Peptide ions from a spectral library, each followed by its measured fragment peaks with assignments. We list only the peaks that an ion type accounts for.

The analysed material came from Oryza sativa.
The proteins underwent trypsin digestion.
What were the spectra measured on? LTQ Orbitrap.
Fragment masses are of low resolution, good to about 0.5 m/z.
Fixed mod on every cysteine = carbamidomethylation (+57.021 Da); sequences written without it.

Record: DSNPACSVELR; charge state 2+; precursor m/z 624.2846
288.31,20[y(2)]  317.26,5[b(3)]  417.28,30[y(3)]  466.35,27[y(8)^2]  468.14,8[b(5)-NH3]
516.27,8[y(4)]  523.26,44[y(9)^2]  585.30,7[y(5)-H2O]  603.35,22[y(5)]  645.22,5[b(6)]
763.24,24[y(6)]  831.40,8[b(8)]  931.47,100[y(8)]  960.18,10[b(9)]
Posterior probability: 99%

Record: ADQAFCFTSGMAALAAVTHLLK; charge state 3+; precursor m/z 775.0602
315.13,4[b(3)]  368.02,5[b(4)-H2O]  533.02,9[b(5)]  534.03,2[b(5) isotope]  648.36,7[y(13)^2]
691.92,7[y(14)^2]  693.23,5[b(6)]  707.17,22[y(20)-H2O^3]  713.15,24[y(20)^3]  742.48,16[y(15)^2]
815.97,38[y(16)^2]  822.34,2[b(7)-H2O]  840.27,4[b(7)]  852.38,4[y(8)]  895.83,79[y(17)^2]
969.33,100[y(18)^2]  1004.88,53[y(19)^2]  1069.04,7[y(20)^2]
Posterior probability: 99%

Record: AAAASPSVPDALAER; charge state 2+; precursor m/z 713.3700
372.23,12[b(5)]  375.26,4[y(3)]  559.41,4[y(5)]  571.36,5[y(11)^2]  597.88,8[y(12)-H2O^2]
606.84,3[y(12)^2]  637.34,20[b(8)-H2O]  642.37,3[y(13)^2]  655.35,18[b(8)]  771.44,62[y(7)]
870.53,3[y(8)]  957.56,7[y(9)]  1054.56,100[y(10)]  1141.52,20[y(11)]
Posterior probability: 99%

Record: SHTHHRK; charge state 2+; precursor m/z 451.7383
225.16,10[b(2)]  303.26,3[y(2)]  308.23,7[b(3)-H2O]  326.16,4[b(3)]  339.80,4[y(5)^2]
378.97,12[b(6)^2]  440.35,4[y(3)]  442.97,100[parent-H2O^2]  577.37,16[y(4)]  578.38,2[y(4) isotope]
600.40,2[b(5)]  678.45,16[y(5)]  679.52,3[y(5) isotope]  756.41,3[b(6)]
Posterior probability: 99%

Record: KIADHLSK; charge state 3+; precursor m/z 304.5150
129.13,14[y(1)-H2O]  234.23,12[y(2)]  242.66,36[y(4)^2]  283.21,13[b(5)^2]  295.38,6[b(3)-H2O]
326.76,14[y(6)-H2O^2]  335.78,58[y(6)^2]  347.29,28[y(3)]  383.23,48[b(7)^2 or y(7)-H2O^2]  392.20,100[y(7)^2]
599.34,8[y(5)]
Posterior probability: 99%